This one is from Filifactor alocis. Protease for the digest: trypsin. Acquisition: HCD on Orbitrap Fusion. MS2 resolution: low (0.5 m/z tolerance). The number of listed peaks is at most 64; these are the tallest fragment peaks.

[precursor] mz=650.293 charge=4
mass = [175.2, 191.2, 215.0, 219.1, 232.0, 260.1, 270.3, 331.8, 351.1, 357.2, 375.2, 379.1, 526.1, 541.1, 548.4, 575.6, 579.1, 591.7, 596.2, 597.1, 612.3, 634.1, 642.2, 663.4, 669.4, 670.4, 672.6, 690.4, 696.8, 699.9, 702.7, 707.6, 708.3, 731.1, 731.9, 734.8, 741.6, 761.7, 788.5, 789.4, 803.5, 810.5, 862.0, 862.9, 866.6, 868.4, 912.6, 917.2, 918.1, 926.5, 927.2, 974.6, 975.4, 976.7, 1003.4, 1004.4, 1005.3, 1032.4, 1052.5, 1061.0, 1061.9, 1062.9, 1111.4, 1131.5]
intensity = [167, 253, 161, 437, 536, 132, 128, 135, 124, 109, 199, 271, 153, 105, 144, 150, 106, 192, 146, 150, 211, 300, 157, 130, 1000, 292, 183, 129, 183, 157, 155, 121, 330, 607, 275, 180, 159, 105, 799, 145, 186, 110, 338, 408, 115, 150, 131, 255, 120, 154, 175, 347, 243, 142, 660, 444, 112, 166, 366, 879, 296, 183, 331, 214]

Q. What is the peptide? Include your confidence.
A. {"FAC[Carbamidomethyl]VDGPEFDGHLVNYDEAMRR": 0.99}

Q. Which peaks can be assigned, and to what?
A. 669.4 y_17(3+), 1061.0 y_18(2+), 788.5 y_13(2+), 1003.4 y_17(2+), 731.1 y_12(2+), 219.1 b_2, 862.0 y_14(2+), 634.1 y_10(2+), 379.1 b_3, 191.2 a_2, 975.4 y_16(2+), 175.2 y_1, 702.7 y_11(2+), 926.5 y_15(2+), 526.1 y_13(3+), 331.8 y_5(2+), 351.1 a_3

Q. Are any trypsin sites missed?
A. The peptide has 1, after R21.

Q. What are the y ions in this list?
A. y1, y5, y10, y11, y12, y13, y14, y15, y16, y17 and y18.

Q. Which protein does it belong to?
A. Ferredoxin--NADP+ reductase, subunit alpha (HMPREF0389_00043, D6GR39), residues 244 to 265.